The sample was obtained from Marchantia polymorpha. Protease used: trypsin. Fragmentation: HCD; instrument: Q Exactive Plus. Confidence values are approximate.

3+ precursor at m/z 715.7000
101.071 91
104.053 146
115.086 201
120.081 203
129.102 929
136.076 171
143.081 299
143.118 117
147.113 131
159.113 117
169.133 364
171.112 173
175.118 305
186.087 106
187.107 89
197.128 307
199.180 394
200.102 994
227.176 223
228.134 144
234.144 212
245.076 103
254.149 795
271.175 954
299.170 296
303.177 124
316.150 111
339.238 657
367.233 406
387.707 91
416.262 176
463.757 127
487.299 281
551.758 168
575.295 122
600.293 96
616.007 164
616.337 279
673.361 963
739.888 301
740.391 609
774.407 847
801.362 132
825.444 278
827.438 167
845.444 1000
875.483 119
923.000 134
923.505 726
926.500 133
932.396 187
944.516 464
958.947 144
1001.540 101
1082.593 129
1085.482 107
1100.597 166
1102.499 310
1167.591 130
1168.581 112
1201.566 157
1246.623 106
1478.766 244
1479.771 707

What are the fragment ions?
[(175.12, "y1"), (303.18, "y2"), (416.26, "y3"), (487.30, "y4"), (616.34, "y5"), (673.36, "y6"), (774.41, "y7"), (387.71, "y7++"), (845.44, "y8"), (944.52, "y9"), (1100.60, "y11"), (227.18, "b2"), (600.29, "b5"), (801.36, "b7"), (932.40, "b8"), (1102.50, "b10"), (1201.57, "b11"), (827.44, "y8-H2O"), (926.50, "y9-H2O"), (463.76, "y9-H2O++"), (1082.59, "y11-H2O"), (1085.48, "b10-NH3"), (199.18, "a2"), (101.07, "immonium Q"), (104.05, "immonium M")]

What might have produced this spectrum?
  LLDEESNMLGVVATGEALQR (0.99)

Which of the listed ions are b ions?
b2, b5, b7, b8, b10 and b11.